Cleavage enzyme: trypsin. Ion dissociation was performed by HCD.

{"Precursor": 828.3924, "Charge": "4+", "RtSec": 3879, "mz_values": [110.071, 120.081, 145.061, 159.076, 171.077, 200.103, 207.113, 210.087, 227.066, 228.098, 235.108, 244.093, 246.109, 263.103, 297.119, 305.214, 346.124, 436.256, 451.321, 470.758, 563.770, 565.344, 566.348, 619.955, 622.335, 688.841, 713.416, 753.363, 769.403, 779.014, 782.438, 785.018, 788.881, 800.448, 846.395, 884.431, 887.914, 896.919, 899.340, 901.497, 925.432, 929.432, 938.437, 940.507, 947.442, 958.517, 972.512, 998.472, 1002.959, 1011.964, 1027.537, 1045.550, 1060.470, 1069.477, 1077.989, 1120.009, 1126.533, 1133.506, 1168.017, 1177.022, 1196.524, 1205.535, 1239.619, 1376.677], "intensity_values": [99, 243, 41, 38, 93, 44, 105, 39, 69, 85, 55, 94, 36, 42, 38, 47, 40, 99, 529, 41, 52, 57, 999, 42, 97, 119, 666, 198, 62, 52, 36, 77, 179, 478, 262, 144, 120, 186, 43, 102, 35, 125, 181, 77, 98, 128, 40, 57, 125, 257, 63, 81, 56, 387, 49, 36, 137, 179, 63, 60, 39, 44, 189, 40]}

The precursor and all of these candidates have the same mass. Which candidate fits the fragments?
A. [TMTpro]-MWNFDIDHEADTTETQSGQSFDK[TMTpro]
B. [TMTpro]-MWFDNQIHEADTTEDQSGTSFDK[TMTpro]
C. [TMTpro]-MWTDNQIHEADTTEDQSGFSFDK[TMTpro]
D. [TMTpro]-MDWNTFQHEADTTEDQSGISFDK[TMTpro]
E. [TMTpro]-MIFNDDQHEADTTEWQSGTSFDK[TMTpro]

Chosen: B ([TMTpro]-MWFDNQIHEADTTEDQSGTSFDK[TMTpro]). b and y ions that find a matching peak: 8 for A, 26 for B, 6 for C, 5 for D and 13 for E.

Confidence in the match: 99%
Fragment annotation:
566.348	y(2)
713.416	y(3)
451.321	y(1)
800.448	y(4)
1069.477	b(15)++
846.395	b(11)++
1011.964	b(14)++
120.081	Imm-F
753.363	b(9)++
1239.619	b(7)
896.919	b(12)++
938.437	b(13)-H2O++
788.881	b(10)++
1133.506	b(16)++
884.431	b(4)
1126.533	b(6)
958.517	y(6)
1002.959	b(14)-H2O++
887.914	b(12)-H2O++
688.841	b(8)++
207.113	internal-SF-CO
901.497	y(5)
110.071	Imm-H
436.256	b(1)
947.442	b(13)++
622.335	b(2)
244.093	internal-DQ
228.098	internal-SGT-H2O
1045.550	y(7)
940.507	y(6)-H2O
1168.017	b(17)-H2O++
1027.537	y(7)-H2O
769.403	b(3)
1177.022	b(17)++
998.472	b(5)
1060.470	b(15)-H2O++
235.108	internal-SF
305.214	tag ion
1205.535	b(18)++
263.103	internal-FD
145.061	internal-SG
470.758	y(6)-H2O++
346.124	internal-TED
1376.677	b(8)
1196.524	b(18)-H2O++
159.076	internal-GT
782.438	y(4)-H2O
246.109	internal-SGT